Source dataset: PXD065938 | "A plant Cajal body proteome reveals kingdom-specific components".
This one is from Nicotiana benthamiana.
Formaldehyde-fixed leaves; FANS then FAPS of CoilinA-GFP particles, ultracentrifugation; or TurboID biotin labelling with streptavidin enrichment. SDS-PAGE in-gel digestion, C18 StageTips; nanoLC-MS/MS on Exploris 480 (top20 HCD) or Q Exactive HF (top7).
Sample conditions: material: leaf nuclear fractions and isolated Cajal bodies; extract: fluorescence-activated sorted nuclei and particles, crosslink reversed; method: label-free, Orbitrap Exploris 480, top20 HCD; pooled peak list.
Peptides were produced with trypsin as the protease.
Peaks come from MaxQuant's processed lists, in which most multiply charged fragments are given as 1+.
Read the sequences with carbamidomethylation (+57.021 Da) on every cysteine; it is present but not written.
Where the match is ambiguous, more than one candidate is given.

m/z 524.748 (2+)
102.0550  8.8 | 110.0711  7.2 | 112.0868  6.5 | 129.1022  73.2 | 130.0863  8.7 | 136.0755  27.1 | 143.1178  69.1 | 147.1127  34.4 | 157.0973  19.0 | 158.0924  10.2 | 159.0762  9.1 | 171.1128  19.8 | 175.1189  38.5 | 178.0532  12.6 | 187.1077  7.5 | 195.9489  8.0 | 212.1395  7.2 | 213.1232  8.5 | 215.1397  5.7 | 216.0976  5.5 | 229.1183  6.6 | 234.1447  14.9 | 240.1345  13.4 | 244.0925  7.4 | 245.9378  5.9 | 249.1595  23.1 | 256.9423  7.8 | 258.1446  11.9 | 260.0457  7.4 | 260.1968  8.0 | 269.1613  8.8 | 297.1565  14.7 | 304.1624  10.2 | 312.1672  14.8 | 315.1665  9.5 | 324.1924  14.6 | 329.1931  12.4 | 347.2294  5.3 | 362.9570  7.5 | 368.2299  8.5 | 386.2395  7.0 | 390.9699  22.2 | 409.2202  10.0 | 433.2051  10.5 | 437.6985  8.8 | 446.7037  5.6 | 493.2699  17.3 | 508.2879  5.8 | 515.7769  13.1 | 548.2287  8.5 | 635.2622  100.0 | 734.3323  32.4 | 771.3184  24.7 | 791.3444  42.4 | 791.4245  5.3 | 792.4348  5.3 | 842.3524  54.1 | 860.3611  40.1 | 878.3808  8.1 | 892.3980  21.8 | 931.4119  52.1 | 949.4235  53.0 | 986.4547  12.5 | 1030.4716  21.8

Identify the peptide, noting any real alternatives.
VGTGVSDEER
Assignment confidence: 99%

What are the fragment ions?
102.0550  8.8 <Imm-E> | 110.0711  7.2 <?> | 112.0868  6.5 <Imm-R-NH3> | 129.1022  73.2 <a(2)> | 130.0863  8.7 <?> | 136.0755  27.1 <?> | 143.1178  69.1 <?> | 147.1127  34.4 <?> | 157.0973  19.0 <b(2)> | 158.0924  10.2 <y(1)-NH3> | 159.0762  9.1 <internal-GT> | 171.1128  19.8 <?> | 175.1189  38.5 <y(1)> | 178.0532  12.6 <?> | 187.1077  7.5 <internal-VS> | 195.9489  8.0 <?> | 212.1395  7.2 <?> | 213.1232  8.5 <?> | 215.1397  5.7 <?> | 216.0976  5.5 <internal-GTG> | 229.1183  6.6 <?> | 234.1447  14.9 <?> | 240.1345  13.4 <b(3)-H2O> | 244.0925  7.4 <?> | 245.9378  5.9 <?> | 249.1595  23.1 <?> | 256.9423  7.8 <?> | 258.1446  11.9 <b(3)> | 260.0457  7.4 <?> | 260.1968  8.0 <?> | 269.1613  8.8 <?> | 297.1565  14.7 <b(4)-H2O> | 304.1624  10.2 <y(2)> | 312.1672  14.8 <?> | 315.1665  9.5 <b(4)> | 324.1924  14.6 <?> | 329.1931  12.4 <?> | 347.2294  5.3 <?> | 362.9570  7.5 <?> | 368.2299  8.5 <?> | 386.2395  7.0 <?> | 390.9699  22.2 <?> | 409.2202  10.0 <?> | 433.2051  10.5 <y(3)> | 437.6985  8.8 <y(8)-H2O++> | 446.7037  5.6 <y(8)++> | 493.2699  17.3 <?> | 508.2879  5.8 <?> | 515.7769  13.1 <?> | 548.2287  8.5 <y(4)> | 635.2622  100.0 <y(5)> | 734.3323  32.4 <y(6)> | 771.3184  24.7 <?> | 791.3444  42.4 <?> | 791.4245  5.3 <?> | 792.4348  5.3 <?> | 842.3524  54.1 <?> | 860.3611  40.1 <?> | 878.3808  8.1 <?> | 892.3980  21.8 <y(8)> | 931.4119  52.1 <y(9)-H2O> | 949.4235  53.0 <y(9)> | 986.4547  12.5 <?> | 1030.4716  21.8 <?>

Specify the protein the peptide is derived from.
DNA ligase (LOC104217038, A0A1U7VBU0, Nicotiana sylvestris), residues 509 to 518; the same sequence is also encoded elsewhere (other genes: 2).